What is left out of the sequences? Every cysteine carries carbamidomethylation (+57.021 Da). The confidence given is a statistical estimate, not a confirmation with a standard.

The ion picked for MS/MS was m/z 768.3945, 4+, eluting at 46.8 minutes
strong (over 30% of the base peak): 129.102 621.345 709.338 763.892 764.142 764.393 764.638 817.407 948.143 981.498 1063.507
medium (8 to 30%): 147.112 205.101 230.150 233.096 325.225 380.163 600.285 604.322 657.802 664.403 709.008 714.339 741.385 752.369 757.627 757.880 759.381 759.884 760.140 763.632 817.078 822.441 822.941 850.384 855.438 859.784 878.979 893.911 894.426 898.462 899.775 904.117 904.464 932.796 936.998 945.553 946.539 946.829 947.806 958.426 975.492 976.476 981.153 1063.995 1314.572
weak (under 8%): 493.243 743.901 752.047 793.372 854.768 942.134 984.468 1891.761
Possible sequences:
1. KTMFLPVKPLESNSALN[+0.9840]SQNEHTEVQK, 95%
Mods: deamidation on N17 | Formula: C133H216N36O45S | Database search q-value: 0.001 | Species: Schizosaccharomyces pombe | Precursor neutral mass: 3069.549 Da
Labelled peaks: y1-H2O 129.102 | y1 147.112 | TM-CO internal 205.101 | b2 230.150 | TM internal 233.096 | PVK internal 325.225 | TMF internal 380.163 | TMFL internal 493.243 | y10^2 600.285 | y5 604.322 | b5 621.345 | y11^2 657.802 | PVKPLE internal 664.403 | y19^3 709.338 | y12^2 714.339 | y6 741.385 | y20^3 752.047 | precursor-H2O^4 763.892 | precursor-NH3^4 764.142 | precursor-NH3^4+i 764.393 | precursor-NH3^4+2i 764.638 | y14^2 793.372 | y22^3 817.407 | b15^2 822.441 | b15^2+i 822.941 | y15^2 850.384 | b16^2 878.979 | y16^2 893.911 | b24^3 899.775 | y24^3 904.117 | b25^3 932.796 | b8 945.553 | y25^3 947.806 | y17^2 958.426 | b26^3 975.492 | y26^3 981.498 | y8 984.468 | y19^2 1063.507 | y11 1314.572

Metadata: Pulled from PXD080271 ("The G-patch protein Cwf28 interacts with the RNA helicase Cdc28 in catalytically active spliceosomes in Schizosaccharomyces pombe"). Species sampled: Schizosaccharomyces pombe. Recorded for this sample: strain: h- cwf28-TAP::KanMX4; genotype: Cwf28 C-terminally TAP-tagged; material: tandem affinity purification eluate from cells; treatment: bait: Cwf28-TAP; medium: YE + 5S, 32 °C; extract: tandem affinity purification, tryptic digest. Digestion was done with trypsin. Fragmentation was carried out by HCD, with LTQ Orbitrap Elite as the instrument.